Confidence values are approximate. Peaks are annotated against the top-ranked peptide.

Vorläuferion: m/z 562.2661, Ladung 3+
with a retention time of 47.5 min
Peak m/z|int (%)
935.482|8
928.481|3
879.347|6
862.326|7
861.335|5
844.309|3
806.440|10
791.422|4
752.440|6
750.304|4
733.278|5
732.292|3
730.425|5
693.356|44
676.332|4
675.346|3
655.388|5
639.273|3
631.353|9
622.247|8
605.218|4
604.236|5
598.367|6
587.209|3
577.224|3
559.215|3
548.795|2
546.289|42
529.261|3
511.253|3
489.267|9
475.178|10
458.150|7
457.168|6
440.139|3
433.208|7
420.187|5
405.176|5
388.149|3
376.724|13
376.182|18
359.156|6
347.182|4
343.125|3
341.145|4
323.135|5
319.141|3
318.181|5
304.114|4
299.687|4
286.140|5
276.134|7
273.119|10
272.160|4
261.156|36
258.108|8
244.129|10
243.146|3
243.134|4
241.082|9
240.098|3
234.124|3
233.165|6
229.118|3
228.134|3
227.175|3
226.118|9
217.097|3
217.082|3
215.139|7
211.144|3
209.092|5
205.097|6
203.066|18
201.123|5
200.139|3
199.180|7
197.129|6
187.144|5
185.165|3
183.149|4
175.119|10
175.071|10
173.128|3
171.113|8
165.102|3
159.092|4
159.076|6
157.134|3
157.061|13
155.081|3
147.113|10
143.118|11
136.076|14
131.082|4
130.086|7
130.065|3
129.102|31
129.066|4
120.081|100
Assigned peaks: 147.113 y1+ +K, 261.156 y2+ +N, 131.082 y2++, 376.182 y3+ +D, 489.267 y4+ +L, 546.289 y5+ +G, 693.356 y6+ +F, 347.182 y6++, 806.440 y7+ +I, 935.482 y8+ +E, 203.066 b2+ +SD, 304.114 b3+ +T, 475.178 b5+ +GN, 622.247 b6+ +F, 750.304 b7+ +Q, 879.347 b8+ +E, 129.102 y1-H2O+, 130.086 y1-NH3+, 243.146 y2-H2O+, 244.129 y2-NH3+, 359.156 y3-NH3+, 529.261 y5-NH3+, 675.346 y6-H2O+, 676.332 y6-NH3+, 343.125 b4-H2O+, 457.168 b5-H2O+, 458.150 b5-NH3+, 604.236 b6-H2O+, 605.218 b6-NH3+, 732.292 b7-H2O+, 733.278 b7-NH3+, 861.335 b8-H2O+, 862.326 b8-NH3+, 175.071 a2+, 143.118 GL-CO internal, 159.076 TG internal, 171.113 GL internal, 201.123 LD-CO internal, 205.097 FG internal, 215.139 EI-CO internal, 217.082 DT internal, 229.118 LD internal, 240.098 QE-H2O internal, 243.134 EI internal, 258.108 QE internal, 273.119 TGN internal, 276.134 FQ internal, 286.140 GLD internal, 318.181 IFG internal, 319.141 GNF internal, 388.149 DTGN internal, 405.176 FQE internal, 420.187 TGNF internal, 433.208 FGLD internal, 120.081 immonium F
Interpretation: SDTGNFQEIFGLDNK
ID confidence: 0.99
Modifications: none
Elemental formula: C73H109N19O27
Explained intensity: 72%
Protein: LL-diaminopimelate aminotransferase (dapL, A3DK17)
Order not shown by the fragments: S1-D2, G4-N5

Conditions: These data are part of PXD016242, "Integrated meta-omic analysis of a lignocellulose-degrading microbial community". Conditions of this sample: organism: SEM1b microbial consortium (Ruminiclostridium thermocellum, Coprothermobacter proteolyticus, Methanothermobacter thermautotrophicus and others); material: cells from culture; medium: spruce cellulose medium; time: 23 h. Enzyme used for proteolysis: trypsin. The peptide ions were fragmented by HCD; the mass spectrometer was Q Exactive.